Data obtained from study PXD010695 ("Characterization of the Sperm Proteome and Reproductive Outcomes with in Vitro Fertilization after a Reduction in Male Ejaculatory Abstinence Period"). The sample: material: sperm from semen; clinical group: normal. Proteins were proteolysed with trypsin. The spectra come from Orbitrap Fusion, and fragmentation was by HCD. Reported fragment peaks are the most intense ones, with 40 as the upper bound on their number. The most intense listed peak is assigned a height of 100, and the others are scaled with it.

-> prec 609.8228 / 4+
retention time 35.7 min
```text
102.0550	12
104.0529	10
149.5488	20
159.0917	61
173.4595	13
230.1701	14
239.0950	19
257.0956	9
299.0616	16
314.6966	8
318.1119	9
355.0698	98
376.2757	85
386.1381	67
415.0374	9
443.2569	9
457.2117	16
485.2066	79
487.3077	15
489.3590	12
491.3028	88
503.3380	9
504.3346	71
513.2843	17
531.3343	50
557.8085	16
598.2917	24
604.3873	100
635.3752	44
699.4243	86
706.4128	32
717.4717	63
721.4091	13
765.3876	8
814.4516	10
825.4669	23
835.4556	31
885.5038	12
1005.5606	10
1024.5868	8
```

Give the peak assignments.
* 376.2757 = y1
* 504.3346 = y2
* 635.3752 = y3
* 706.4128 = y4
* 835.4556 = y5
* 1005.5606 = y7
* 531.3343 = b3
* 699.4243 = b5
* 885.5038 = b6
* 487.3077 = y2-17
* 503.3380 = a3
* 318.1119 = int(AMD)
* 102.0550 = Imm-E
* 104.0529 = Imm-M
* 159.0917 = Imm-W
* 230.1701 = intact tag

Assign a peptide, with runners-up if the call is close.
[TMT6plex]-TSLPAWSAAMDAGLEAMQK[TMT6plex] 99%

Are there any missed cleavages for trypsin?
Missed sites: 0.

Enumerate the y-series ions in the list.
y1, y2, y3, y4, y5 and y7.

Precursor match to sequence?
Computed m/z 609.8221, giving +1.1 ppm error.

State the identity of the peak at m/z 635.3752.
m/z 635.3752 is y3: the last 3 residues (MQK), charge 1+.